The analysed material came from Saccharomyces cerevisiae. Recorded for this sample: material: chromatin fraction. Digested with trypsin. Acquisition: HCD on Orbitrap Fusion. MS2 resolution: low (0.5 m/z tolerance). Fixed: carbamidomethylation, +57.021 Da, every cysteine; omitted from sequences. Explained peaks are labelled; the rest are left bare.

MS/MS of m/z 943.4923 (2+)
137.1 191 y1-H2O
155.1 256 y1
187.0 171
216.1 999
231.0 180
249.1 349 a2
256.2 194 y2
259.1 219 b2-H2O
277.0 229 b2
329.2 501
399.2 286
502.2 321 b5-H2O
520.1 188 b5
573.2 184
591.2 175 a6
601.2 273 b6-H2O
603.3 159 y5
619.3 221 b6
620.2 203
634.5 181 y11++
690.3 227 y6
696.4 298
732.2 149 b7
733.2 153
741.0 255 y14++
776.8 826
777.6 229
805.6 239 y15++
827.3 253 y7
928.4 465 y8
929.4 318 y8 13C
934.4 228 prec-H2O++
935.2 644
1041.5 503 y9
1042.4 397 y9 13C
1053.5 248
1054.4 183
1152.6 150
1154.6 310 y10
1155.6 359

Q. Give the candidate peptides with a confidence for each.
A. EFEGGVIIITHSAEFTK[Label:13C(6)15N(2)], 0.99